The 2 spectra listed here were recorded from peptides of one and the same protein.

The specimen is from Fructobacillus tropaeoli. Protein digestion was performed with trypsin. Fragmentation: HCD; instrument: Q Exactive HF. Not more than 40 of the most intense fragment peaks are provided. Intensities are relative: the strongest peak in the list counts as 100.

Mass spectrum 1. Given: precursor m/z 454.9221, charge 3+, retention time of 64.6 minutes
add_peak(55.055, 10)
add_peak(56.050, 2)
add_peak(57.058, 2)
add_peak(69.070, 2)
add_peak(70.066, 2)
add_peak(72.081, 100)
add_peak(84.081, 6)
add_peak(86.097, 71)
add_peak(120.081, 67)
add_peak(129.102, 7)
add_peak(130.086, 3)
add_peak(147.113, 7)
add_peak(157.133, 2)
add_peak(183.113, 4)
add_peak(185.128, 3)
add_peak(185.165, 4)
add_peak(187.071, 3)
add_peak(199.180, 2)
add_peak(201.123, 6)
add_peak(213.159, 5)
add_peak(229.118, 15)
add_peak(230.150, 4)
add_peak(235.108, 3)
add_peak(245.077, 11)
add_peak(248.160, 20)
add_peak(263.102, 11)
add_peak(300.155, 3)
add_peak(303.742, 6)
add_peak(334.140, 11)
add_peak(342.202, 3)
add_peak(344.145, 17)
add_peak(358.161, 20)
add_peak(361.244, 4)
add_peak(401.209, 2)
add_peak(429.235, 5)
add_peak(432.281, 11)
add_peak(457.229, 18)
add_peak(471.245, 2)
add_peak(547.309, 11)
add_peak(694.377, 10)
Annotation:
| m/z | ion |
|---|---|
| 147.113 | y1 |
| 248.160 | y2 |
| 361.244 | y3 |
| 432.281 | y4 |
| 547.309 | y5 |
| 694.377 | y6 |
| 229.118 | b2 |
| 358.161 | b3 |
| 457.229 | b4 |
| 129.102 | y1-18 |
| 130.086 | y1-17 |
| 230.150 | y2-18 |
| 201.123 | a2 |
| 429.235 | a4 |
| 157.133 | internal AL-28 |
| 185.128 | internal AL |
| 185.165 | internal VL-28 |
| 187.071 | internal DA |
| 213.159 | internal VL |
| 235.108 | internal FD-28 |
| 245.077 | internal DE |
| 263.102 | internal FD |
| 300.155 | internal DAL |
| 334.140 | internal FDA |
| 342.202 | internal EVL |
| 344.145 | internal DEV |
| 72.081 | imm V |
| 84.081 | imm K-17 |
| 86.097 | imm L/I |
| 120.081 | imm F |
Best match: IDEVLVFDALTK - 0.99

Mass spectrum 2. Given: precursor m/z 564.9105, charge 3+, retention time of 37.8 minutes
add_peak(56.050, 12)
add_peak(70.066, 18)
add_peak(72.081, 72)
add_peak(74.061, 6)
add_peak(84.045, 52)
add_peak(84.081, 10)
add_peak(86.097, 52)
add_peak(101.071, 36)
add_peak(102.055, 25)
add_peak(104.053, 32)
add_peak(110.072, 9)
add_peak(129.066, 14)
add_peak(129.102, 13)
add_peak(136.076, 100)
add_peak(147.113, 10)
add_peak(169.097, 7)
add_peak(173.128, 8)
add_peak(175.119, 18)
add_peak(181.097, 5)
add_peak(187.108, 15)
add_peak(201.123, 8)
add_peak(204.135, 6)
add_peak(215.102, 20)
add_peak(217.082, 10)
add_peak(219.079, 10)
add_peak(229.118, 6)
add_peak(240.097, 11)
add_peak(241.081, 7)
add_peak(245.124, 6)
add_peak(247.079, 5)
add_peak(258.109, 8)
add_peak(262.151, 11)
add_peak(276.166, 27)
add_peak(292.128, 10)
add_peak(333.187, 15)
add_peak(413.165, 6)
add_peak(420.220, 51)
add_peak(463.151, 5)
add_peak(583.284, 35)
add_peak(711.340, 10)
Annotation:
| m/z | ion |
|---|---|
| 175.119 | y1 |
| 262.151 | y2 |
| 333.187 | y3 |
| 420.220 | y4 |
| 583.284 | y5 |
| 711.340 | y6 |
| 215.102 | b2 |
| 245.124 | y2-17 |
| 187.108 | a2 |
| 217.082 | internal SE |
| 219.079 | internal MS |
| 240.097 | internal QE-18 |
| 258.109 | internal QE |
| 292.128 | internal YQ |
| 463.151 | internal DMSE |
| 72.081 | imm V |
| 84.045 | imm E-18 |
| 101.071 | imm Q |
| 102.055 | imm E |
| 104.053 | imm M |
| 136.076 | imm Y |
Best match: VDMSEYQEQYSASR - 0.99

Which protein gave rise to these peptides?
ATP-binding subunit ClpA (ClpA) (FTRO_0050940, A0A3F3H046).

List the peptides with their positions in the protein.
VDMSEYQEQYSASR (579-592), IDEVLVFDALTK (712-723).

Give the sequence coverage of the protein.
3% of the protein: 26 of 827 residues.